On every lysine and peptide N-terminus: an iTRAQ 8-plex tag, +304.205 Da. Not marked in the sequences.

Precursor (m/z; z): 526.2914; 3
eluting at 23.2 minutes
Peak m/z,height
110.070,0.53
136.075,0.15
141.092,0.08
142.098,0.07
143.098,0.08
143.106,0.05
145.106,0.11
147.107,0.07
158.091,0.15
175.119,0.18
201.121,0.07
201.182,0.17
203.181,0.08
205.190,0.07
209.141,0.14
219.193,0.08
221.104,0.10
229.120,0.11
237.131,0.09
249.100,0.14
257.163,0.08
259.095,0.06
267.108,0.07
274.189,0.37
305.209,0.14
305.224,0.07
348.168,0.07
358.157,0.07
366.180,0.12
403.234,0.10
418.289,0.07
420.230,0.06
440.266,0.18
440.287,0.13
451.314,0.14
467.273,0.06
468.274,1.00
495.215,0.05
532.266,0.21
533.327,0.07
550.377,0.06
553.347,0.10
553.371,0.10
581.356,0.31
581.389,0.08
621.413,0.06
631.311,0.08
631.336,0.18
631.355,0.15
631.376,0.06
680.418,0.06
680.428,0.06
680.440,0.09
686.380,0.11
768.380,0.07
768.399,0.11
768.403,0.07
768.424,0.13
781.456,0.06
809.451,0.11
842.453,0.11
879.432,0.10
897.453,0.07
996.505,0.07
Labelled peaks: 468.274 [b1] | 110.070 [imm H] | 274.189 [y2] | 581.356 [b2] | 532.266 [y4] | 175.119 [y1] | 631.336 [y5] | 136.075 [imm Y] | 158.091 [y1-NH3] | 305.209 [whole tag] | 249.100 [internal EH-H2O] | 209.141 [internal HV-CO] | 440.287 [a1] | 366.180 [internal VEH] | 809.451 [b4] | 229.120 [internal VE] | 768.399 [y6] | 403.234 [y3] | 553.371 [a2] | 879.432 [y7-H2O] | 237.131 [internal HV] | 257.163 [y2-NH3] | 348.168 [internal VEH-H2O] | 897.453 [y7] | 267.108 [internal EH] | 996.505 [y8] | 201.121 [internal VE-CO] | 358.157 [internal VEE] | 259.095 [internal EE] | 680.428 [b3] | 495.215 [internal EHVE]
Peptide: YIVEHVEEVR
Reliability: confident, 99%
Mods: only the fixed ones; Calculated mass: 1575.8564 Da; Backbone bonds with an ion: 9 of 9; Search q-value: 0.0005; Taxon: Thermococcus eurythermalis; Measured neutral mass: 1575.852 Da; Order not shown by the fragments: none

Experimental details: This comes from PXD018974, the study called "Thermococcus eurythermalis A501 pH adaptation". Taxonomy: Thermococcus eurythermalis. Recorded for this sample: strain: A501; material: cells; medium: Thermococcales rich medium; time: mid-exponential phase; mixed conditions: pH 4, pH 7 (control), pH 9; genome: CP008887-CP008888. Cleaved with trypsin. These spectra were measured on TripleTOF 5600.